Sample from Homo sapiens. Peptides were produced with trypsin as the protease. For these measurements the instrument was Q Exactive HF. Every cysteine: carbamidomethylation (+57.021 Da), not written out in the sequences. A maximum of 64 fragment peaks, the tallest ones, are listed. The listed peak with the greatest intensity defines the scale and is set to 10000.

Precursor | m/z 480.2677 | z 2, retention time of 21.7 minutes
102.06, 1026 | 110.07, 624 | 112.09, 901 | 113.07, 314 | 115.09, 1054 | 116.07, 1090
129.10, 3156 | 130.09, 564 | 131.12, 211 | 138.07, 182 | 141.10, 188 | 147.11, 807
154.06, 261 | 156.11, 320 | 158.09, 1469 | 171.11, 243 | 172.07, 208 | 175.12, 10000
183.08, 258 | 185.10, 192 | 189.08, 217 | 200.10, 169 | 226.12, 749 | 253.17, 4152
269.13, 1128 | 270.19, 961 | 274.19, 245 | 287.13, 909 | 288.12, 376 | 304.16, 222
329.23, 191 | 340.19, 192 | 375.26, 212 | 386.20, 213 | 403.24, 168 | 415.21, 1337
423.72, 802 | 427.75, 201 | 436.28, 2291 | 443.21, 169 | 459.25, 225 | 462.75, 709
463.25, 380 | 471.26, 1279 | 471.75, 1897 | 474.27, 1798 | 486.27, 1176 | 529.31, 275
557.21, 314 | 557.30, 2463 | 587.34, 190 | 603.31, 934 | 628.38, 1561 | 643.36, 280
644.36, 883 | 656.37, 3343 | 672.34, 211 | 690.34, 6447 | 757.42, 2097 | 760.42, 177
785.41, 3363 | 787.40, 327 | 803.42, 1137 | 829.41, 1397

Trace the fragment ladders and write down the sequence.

For the precursor at m/z 480.2677 in charge state 2+, the neutral mass is 958.521 Da.

We read the y series from the C-terminus, starting from water plus a proton (19.018):
y1 175.12: +156.10 = R
y2 304.16: +129.04 = E
y4 474.27: +170.11 = a gap, perhaps A + V, or G + L/I
y5 603.31: +129.04 = E
y6 690.34: +87.03 = S
Last y -> MH+ (whole peptide): 269.19 = a gap, perhaps L/I + R

From the N-terminus, the b series, with one proton (1.007) as its origin:
b2 270.19: +269.18 = a gap, perhaps L/I + R
b4 486.27: +216.08 = a gap, perhaps D + T, or E + S
b5 557.30: +71.03 = A
b6 656.37: +99.07 = V
b7 785.41: +129.04 = E
Remaining mass between the last b ion and MH+ - H2O: 156.11 = R

That gives [269.18 Da]SEAVER; these steps do not settle the rest.

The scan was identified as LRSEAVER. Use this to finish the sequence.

- LR: calculated 269.185, observed 269.18
The peptide's calculated mass is 958.520 Da.

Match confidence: 99%
Fragment annotation:
175.12 y1 +R
304.16 y2 +E
474.27 y4 +AV
603.31 y5 +E
690.34 y6 +S
423.72 y7^2 +R
270.19 b2 +LR
486.27 b4 +SE
557.30 b5 +A
656.37 b6 +V
785.41 b7 +E
158.09 y1-NH3
287.13 y2-NH3
386.20 y3-NH3
829.41 y7-NH3
415.21 y7-NH3^2
253.17 b2-NH3
340.19 b3-NH3
329.23 a3
529.31 a5
628.38 a6
757.42 a7
471.26 precursor-H2O^2
471.75 precursor-NH3^2
171.11 internal AV
288.12 internal SEA
102.06 Imm-E
112.09 Imm-R-NH3